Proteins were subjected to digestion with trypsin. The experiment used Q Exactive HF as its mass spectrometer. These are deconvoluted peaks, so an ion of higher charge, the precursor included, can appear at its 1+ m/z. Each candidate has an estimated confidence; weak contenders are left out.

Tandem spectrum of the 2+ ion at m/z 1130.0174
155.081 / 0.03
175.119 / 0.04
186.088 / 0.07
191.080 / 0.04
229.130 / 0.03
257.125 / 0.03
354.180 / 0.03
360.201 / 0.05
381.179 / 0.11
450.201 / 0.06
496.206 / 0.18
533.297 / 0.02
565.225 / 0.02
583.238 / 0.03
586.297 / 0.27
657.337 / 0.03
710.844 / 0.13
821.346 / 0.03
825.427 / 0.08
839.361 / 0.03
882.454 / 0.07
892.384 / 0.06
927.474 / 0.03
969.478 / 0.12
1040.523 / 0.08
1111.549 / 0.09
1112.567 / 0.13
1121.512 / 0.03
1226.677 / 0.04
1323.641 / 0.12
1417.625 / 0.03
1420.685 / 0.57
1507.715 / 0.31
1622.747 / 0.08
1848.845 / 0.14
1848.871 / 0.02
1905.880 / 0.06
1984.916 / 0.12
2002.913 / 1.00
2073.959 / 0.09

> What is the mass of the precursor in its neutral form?
Taking the proton mass 1.00728 off the m/z and then multiplying by 2 gives 2258.020 Da.

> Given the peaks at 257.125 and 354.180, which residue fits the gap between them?
Spacing 97.055 -> proline (P), residue mass 97.053.

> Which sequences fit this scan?
GGAAPGPEDSPPDAASGPAAPEGGAR (99%)

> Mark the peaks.
175.119 y1 | 360.201 y4 | 586.297 y6 | 657.337 y7 | 825.427 y9 | 882.454 y10 | 969.478 y11 | 1040.523 y12 | 1111.549 y13 | 1323.641 y15 | 1420.685 y16 | 710.844 y16²⁺ | 1507.715 y17 | 1622.747 y18 | 1848.845 y20 | 1905.880 y21 | 2002.913 y22 | 2073.959 y23 | 186.088 b3 | 257.125 b4 | 354.180 b5 | 839.361 b10 | 229.130 y2-NH3 | 1984.916 y22-H2O | 821.346 b10-H2O | 1121.512 parent-NH3²⁺ | 155.081 int PG | 381.179 int PGPE | 496.206 int PGPED | 583.238 int PGPEDS